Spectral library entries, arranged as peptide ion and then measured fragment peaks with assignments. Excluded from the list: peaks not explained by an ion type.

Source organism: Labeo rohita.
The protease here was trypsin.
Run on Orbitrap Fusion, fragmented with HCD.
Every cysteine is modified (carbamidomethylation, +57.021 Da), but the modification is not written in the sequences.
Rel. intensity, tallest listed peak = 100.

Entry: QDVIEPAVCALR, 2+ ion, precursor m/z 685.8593
101.070 <6> (a1)
175.117 <16> (y1)
216.096 <8> (a2)
226.081 <14> (b2-H2O)
227.064 <7> (b2-NH3)
244.091 <34> (b2)
325.148 <14> (b3-H2O)
343.159 <37> (b3)
393.717 <8> (y7²⁺)
411.220 <9> (internal IEPA)
439.218 <7> (b4-NH3)
519.266 <7> (y4)
567.273 <8> (b5-H2O)
676.849 <20> (p-H2O²⁺)
786.423 <100> (y7)
915.464 <46> (y8)
1028.545 <37> (y9)
1127.610 <14> (y10)
Match confidence: confident, 99%

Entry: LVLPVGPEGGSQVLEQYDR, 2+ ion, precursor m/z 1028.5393
136.075 <5> (Y immonium)
175.117 <8> (y1)
185.163 <16> (a2)
211.143 <6> (internal LP)
213.158 <29> (b2)
254.148 <11> (internal PVG)
310.210 <7> (internal VLP)
326.241 <8> (b3)
367.233 <5> (internal LPVG)
423.292 <5> (b4)
453.205 <5> (y3)
480.243 <6> (internal PVGPE)
581.263 <7> (y4)
710.306 <10> (y5)
739.346 <11> (y13²⁺)
767.854 <29> (y14²⁺)
817.377 <5> (y15²⁺)
823.390 <15> (y6)
857.407 <5> (y16-NH3²⁺)
865.914 <100> (y16²⁺)
922.452 <39> (y7)
1251.572 <19> (y11)
1477.674 <17> (y13)
1534.700 <26> (y14)
1730.816 <14> (y16)
Match confidence: confident, 99%

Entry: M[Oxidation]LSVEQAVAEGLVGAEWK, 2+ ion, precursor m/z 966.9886
129.101 <27> (y1-H2O)
147.111 <28> (y1)
197.127 <26> (b2-CH4SO)
233.129 <75> (a2)
261.125 <100> (b2)
330.146 <31> (b3-H2O)
333.189 <36> (y2)
348.158 <30> (b3)
590.289 <84> (y5)
689.365 <34> (y6)
859.466 <67> (y8)
1059.546 <74> (y10)
1158.597 <53> (y11)
1229.636 <50> (y12)
1486.728 <39> (y14)
1487.739 <46> (y14 iso1)
Match confidence: confident, 99%

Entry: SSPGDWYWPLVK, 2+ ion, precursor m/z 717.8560
129.101 <51> (y1-H2O)
136.075 <37> (Y immonium)
147.075 <26> (a2)
147.112 <28> (y1)
159.090 <42> (W immonium)
246.181 <42> (y2)
270.106 <66> (internal PGD)
456.316 <100> (y4)
630.822 <94> (y10²⁺)
642.398 <43> (y5)
1106.554 <45> (y8)
1163.579 <81> (y9)
1260.619 <33> (y10)
Match confidence: confident, 99%

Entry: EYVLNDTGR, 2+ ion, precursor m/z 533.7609
136.075 <58> (Y immonium)
175.118 <26> (y1)
265.116 <64> (a2)
293.111 <40> (b2)
333.187 <34> (y3)
448.214 <28> (y4)
562.254 <65> (y5)
675.337 <100> (y6)
774.403 <51> (y7)
Match confidence: confident, 99%